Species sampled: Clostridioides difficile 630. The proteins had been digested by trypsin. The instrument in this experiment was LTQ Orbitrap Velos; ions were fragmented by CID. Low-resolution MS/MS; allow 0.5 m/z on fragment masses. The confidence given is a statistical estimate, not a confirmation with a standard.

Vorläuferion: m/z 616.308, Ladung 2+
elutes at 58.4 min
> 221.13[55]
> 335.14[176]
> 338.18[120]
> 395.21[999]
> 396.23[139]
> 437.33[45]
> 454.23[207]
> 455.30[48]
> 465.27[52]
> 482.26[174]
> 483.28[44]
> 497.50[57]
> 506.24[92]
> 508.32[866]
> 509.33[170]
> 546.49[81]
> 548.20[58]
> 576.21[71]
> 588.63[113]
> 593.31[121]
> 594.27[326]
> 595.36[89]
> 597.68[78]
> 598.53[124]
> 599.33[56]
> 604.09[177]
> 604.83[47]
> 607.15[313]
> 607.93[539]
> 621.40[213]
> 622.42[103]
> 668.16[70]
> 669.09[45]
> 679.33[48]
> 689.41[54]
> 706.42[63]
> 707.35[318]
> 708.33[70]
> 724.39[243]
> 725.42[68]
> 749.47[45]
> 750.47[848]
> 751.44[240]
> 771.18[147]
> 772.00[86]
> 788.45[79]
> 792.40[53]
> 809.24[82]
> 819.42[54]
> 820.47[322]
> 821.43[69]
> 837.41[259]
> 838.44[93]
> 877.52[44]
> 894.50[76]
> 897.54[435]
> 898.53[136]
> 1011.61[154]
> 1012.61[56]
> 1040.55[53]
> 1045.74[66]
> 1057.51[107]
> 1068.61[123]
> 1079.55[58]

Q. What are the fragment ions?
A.
m/z 338.18: y2 +YR
m/z 395.21: y3 +G
m/z 508.32: y4 +I
m/z 621.40: y5 +I
m/z 750.47: y6 +E
m/z 897.54: y7 +F
m/z 1011.61: y8 +N
m/z 506.24: y8++
m/z 1068.61: y9 +G
m/z 221.13: b2 +YG
m/z 335.14: b3 +N
m/z 482.26: b4 +F
m/z 724.39: b6 +EI
m/z 837.41: b7 +I
m/z 894.50: b8 +G
m/z 1057.51: b9 +Y
m/z 465.27: b4-NH3
m/z 593.31: b5-H2O
m/z 594.27: b5-NH3
m/z 706.42: b6-H2O
m/z 707.35: b6-NH3
m/z 819.42: b7-H2O
m/z 820.47: b7-NH3
m/z 877.52: b8-NH3
m/z 1040.55: b9-NH3
m/z 454.23: a4
m/z 607.15: prec-H2O++
m/z 396.23: y3 isotope
m/z 483.28: b4 isotope
m/z 509.33: y4 isotope
m/z 595.36: b5-NH3 isotope
m/z 622.42: y5 isotope
m/z 708.33: b6-NH3 isotope
m/z 725.42: b6 isotope
m/z 751.44: y6 isotope
m/z 821.43: b7-NH3 isotope
m/z 838.44: b7 isotope
m/z 898.53: y7 isotope
m/z 1012.61: y8 isotope

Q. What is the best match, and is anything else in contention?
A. YGNFEIIGYR
Confidence in the match: 99%

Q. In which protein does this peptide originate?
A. Riboflavin biosynthesis protein RibBA (ribBA, Q186Q4), residues 216 to 225.